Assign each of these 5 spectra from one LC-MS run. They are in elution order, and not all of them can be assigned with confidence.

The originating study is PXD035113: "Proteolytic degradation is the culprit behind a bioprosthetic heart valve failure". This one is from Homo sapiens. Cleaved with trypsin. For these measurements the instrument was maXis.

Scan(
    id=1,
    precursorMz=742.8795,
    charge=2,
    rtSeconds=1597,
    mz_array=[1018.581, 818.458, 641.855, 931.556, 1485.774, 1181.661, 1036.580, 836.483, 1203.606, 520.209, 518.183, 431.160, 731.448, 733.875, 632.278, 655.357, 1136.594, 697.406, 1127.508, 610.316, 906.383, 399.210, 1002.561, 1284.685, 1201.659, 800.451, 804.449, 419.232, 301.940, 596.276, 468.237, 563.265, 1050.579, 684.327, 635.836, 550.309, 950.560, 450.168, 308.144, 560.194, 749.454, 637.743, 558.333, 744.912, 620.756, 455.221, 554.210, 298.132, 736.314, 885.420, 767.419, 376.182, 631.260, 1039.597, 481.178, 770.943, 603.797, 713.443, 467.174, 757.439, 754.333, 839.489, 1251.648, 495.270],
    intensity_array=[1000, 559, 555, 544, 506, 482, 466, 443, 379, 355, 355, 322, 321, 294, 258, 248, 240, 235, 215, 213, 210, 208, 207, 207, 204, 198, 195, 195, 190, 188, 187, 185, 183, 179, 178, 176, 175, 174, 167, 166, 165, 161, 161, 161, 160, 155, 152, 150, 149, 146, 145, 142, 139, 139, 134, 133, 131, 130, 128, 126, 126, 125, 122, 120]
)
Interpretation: DSTYSLS(-h2o)STLTLSK
Match probability: 0.20
Not ruled out: DSTYSLSST(-h2o)LTLSK, 0.10; DSTYSLSS(-h2o)TLTLSK, 0.05; none of these, 0.65
Peak labels, taking the likeliest candidate: 1018.581 = y10 | 818.458 = y8 | 641.855 = y12 2+ | 931.556 = y9 | 1181.661 = y11 | 733.875 = p-H2O 2+ | 906.383 = b9-H2O | 800.451 = y8-H2O | 749.454 = y7 | 554.210 = b5 | 736.314 = b7 | 467.174 = b4

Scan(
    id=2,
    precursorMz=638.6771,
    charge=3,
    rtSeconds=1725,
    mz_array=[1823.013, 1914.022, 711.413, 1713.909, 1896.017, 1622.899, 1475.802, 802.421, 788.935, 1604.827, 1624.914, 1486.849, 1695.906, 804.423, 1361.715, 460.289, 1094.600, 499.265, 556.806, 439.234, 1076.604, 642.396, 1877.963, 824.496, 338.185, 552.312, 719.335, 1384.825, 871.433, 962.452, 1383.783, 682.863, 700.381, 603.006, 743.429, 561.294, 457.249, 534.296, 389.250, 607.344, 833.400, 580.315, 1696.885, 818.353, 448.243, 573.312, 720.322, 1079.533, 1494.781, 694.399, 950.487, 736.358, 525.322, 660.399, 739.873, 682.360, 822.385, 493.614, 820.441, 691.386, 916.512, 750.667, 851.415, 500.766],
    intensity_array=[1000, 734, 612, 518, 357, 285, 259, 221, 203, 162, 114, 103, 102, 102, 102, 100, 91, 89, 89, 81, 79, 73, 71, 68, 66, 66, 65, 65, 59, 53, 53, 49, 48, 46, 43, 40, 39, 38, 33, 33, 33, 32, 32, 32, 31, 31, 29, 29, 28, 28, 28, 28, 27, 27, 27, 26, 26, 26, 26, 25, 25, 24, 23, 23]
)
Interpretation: SLHTLFGDKLC(cam)T(-h2o)VATLR
Match probability: 0.85
Not ruled out: none of these, 0.15
Mass error: -5.1 ppm
Peak labels: 1914.022 = p | 1713.909 = y15 | 1475.802 = y13 | 802.421 = y7 | 788.935 = y14 2+ | 1695.906 = y15-H2O | 460.289 = y4 | 1094.600 = b10-H2O | 499.265 = internal HTLF | 556.806 = b10 2+ | 439.234 = b4 | 642.396 = y6 | 338.185 = b3 | 552.312 = b5 | 871.433 = b8 | 534.296 = b5-H2O | 389.250 = y3 | 1696.885 = y15-NH3

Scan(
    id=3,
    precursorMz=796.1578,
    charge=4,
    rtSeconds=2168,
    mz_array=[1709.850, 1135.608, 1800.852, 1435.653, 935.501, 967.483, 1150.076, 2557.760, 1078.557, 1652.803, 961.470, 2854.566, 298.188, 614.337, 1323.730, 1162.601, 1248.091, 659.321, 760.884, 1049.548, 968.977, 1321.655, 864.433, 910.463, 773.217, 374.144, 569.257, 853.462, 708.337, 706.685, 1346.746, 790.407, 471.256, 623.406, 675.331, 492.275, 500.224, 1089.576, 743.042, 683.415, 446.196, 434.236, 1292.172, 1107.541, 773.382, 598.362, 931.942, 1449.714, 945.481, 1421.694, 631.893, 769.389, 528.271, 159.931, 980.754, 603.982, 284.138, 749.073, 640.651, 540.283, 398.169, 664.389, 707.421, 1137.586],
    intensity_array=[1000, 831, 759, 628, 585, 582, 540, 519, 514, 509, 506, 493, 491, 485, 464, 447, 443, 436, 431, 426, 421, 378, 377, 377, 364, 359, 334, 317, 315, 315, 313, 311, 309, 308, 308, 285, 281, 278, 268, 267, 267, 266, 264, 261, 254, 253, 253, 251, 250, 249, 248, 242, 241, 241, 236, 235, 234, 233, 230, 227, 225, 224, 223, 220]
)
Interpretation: KVADALTNAVAHVDDMPNALSALSD(cam)LHAHK
Match probability: 0.20
Not ruled out: KVADALTNAVAHVDDMPNALSALSDLHAH(cam)K, 0.10; KVADALTNAVAHVDDMPNALSALSDLH(cam)AHK, 0.05; none of these, 0.65
Peak labels, taking the likeliest candidate: 1135.608 = y10 | 967.483 = b19 2+ | 760.884 = b15 2+ | 864.433 = y7 | 790.407 = y22 3+ | 492.275 = y4 | 434.236 = b9-NH3 2+ | 598.362 = b6 | 931.942 = b18 2+ | 1449.714 = b28 2+

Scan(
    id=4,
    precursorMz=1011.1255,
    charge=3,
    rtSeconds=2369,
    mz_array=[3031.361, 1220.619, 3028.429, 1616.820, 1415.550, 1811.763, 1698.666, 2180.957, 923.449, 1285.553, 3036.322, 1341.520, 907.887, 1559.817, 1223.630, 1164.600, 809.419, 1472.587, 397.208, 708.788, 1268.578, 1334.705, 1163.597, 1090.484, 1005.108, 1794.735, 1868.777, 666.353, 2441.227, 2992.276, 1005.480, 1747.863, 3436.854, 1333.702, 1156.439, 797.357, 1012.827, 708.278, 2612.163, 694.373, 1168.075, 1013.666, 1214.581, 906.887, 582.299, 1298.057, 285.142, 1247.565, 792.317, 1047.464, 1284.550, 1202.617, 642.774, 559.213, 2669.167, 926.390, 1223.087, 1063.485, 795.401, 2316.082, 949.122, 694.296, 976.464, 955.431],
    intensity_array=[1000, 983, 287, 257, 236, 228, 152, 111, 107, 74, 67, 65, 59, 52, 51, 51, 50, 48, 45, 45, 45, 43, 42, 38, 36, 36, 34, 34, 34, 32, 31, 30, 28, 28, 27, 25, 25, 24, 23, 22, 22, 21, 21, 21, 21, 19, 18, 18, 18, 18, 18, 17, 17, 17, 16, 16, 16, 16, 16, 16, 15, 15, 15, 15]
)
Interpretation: SHC(cam)IAEVENDEMPADLPSLAADFVE(cam)SK
Match probability: 0.25
Not ruled out: SHC(cam)IAEVENDEMPADLPSLAADFVESK(cam), 0.05; SHC(cam)IAEVENDEMPADLPSLAAD(cam)FVESK, 0.05; none of these, 0.65
Peak labels, taking the likeliest candidate: 3031.361 = p | 1220.619 = y11 | 1616.820 = y15 | 1415.550 = b12 | 1811.763 = b16 | 1698.666 = b15 | 923.449 = y8 | 397.208 = internal PADL | 1334.705 = y12 isotope | 1090.484 = b20 2+ | 1005.108 = p-H2O 3+ | 1794.735 = b16-NH3 | 666.353 = y5 | 1747.863 = y16 | 1333.702 = y12 | 797.357 = b7 | 708.278 = b12 2+ | 2612.163 = b24 | 1298.057 = b24-NH3 2+ | 792.317 = b14 2+ | 1202.617 = y11-H2O | 642.774 = b11 2+ | 926.390 = b8 | 2316.082 = y21-H2O

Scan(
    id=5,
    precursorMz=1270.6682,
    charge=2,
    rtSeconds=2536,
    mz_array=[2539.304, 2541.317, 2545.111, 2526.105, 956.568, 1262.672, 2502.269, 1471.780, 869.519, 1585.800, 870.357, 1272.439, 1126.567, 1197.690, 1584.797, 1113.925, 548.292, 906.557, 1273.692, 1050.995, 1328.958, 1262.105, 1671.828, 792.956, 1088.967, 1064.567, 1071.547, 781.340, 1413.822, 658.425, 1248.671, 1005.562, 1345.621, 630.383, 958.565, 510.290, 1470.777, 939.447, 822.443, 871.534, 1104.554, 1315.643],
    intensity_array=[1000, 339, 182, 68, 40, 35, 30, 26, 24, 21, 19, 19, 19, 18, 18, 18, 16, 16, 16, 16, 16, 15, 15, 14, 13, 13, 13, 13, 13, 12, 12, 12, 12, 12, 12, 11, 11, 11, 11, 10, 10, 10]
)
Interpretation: (cam)-VTASDPLDTLGSEGALSPGGVASLLR
Match probability: 0.30
Not ruled out: none of these, 0.70
Peak labels: 956.568 = y10 | 869.519 = y9 | 1585.800 = b16 isotope | 1197.690 = y13 | 1584.797 = b16 | 1671.828 = b17 | 658.425 = y6 | 1005.562 = y21 2+ | 1470.777 = y16 | 939.447 = b9-H2O